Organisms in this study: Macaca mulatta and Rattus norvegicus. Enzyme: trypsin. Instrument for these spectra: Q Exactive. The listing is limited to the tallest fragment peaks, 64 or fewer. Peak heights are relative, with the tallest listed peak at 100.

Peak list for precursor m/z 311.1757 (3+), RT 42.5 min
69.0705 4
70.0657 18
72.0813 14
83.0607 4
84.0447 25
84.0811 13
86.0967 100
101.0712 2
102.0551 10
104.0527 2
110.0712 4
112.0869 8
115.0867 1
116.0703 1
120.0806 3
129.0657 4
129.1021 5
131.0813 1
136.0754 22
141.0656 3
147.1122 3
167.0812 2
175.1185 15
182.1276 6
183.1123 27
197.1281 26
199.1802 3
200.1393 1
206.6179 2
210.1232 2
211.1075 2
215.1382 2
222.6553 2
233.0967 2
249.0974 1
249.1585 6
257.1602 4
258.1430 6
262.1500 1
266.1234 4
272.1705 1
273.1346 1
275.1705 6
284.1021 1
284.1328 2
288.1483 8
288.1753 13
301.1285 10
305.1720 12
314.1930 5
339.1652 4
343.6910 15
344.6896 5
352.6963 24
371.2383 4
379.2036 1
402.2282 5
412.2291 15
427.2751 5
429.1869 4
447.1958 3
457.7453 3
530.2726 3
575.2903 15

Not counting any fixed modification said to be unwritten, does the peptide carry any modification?
No, none to report.

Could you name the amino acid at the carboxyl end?
The residue is arginine (R).

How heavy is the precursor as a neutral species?
A neutral mass of 930.505 Da follows from (m/z − 1.00728) × 3.

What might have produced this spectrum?
QVEMIRR
Reliability: 98%
Other candidates: n/a

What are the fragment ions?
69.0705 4 unknown
70.0657 18 unknown
72.0813 14 imm(V)
83.0607 4 unknown
84.0447 25 imm(E-H2O)
84.0811 13 unknown
86.0967 100 imm(L/I)
101.0712 2 a(1)
102.0551 10 imm(E)
104.0527 2 imm(M)
110.0712 4 unknown
112.0869 8 imm(R-NH3)
115.0867 1 unknown
116.0703 1 unknown
120.0806 3 unknown
129.0657 4 unknown
129.1021 5 unknown
131.0813 1 unknown
136.0754 22 unknown
141.0656 3 unknown
147.1122 3 unknown
167.0812 2 unknown
175.1185 15 y(1)
182.1276 6 unknown
183.1123 27 unknown
197.1281 26 unknown
199.1802 3 unknown
200.1393 1 a(2)
206.6179 2 unknown
210.1232 2 b(2)-H2O
211.1075 2 b(2)-NH3
215.1382 2 unknown
222.6553 2 y(3)^2+
233.0967 2 unknown
249.0974 1 unknown
249.1585 6 unknown
257.1602 4 unknown
258.1430 6 unknown
262.1500 1 unknown
266.1234 4 unknown
272.1705 1 unknown
273.1346 1 unknown
275.1705 6 unknown
284.1021 1 unknown
284.1328 2 unknown
288.1483 8 unknown
288.1753 13 y(4)^2+
301.1285 10 unknown
305.1720 12 precursor-H2O^3+
314.1930 5 y(2)-NH3
339.1652 4 b(3)-H2O
343.6910 15 y(5)-H2O^2+
344.6896 5 unknown
352.6963 24 y(5)^2+
371.2383 4 unknown
379.2036 1 b(6)^2+
402.2282 5 y(6)^2+
412.2291 15 unknown
427.2751 5 y(3)-NH3
429.1869 4 unknown
447.1958 3 unknown
457.7453 3 unknown
530.2726 3 int. EMIR
575.2903 15 unknown

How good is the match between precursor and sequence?
Expected m/z 311.1762; deviation -1.8 ppm.

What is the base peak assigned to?
m/z 86.0967 is labelled imm(L/I), which refers to the immonium ion of leucine or isoleucine.

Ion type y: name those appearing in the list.
y1, y3, y4, y5 and y6.